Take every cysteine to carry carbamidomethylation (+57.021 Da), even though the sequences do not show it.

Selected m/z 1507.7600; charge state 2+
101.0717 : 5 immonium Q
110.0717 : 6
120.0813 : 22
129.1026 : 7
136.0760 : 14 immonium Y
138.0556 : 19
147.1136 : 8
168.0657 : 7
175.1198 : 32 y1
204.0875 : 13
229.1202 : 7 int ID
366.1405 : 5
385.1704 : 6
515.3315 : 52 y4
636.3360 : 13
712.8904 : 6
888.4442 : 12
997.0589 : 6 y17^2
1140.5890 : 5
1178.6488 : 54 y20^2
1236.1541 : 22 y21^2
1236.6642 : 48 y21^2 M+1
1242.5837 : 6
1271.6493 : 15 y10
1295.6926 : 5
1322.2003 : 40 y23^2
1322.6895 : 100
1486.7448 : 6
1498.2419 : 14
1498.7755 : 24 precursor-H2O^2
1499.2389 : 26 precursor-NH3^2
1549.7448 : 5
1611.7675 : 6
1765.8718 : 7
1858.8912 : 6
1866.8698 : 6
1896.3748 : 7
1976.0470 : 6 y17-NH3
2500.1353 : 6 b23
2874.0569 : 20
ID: (carb)-AAADGDDSLYPIAVLIDELRNEDVQLR 0.90
PTMs: carbamylation on the N-terminus | Formula: C129H208N36O47 | Share of listed intensity explained: 53% | Protein match: Serine/threonine-protein phosphatase 2A 65 kDa regulatory subunit A alpha isoform (PPP2R1A, P30153) | Species: Homo sapiens | Neutral mass: 3013.505 Da | Residues the ladder does not order: A1-D4, G5-D6, S8-Y10, P11-D17, E18-D23, V24-L26

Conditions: The sample analysed here came from Homo sapiens. Sample conditions: material: cells; extract: HLA class I bound peptides (immunoprecipitation); fraction: SCX fraction 2. Fragmentation | HCD.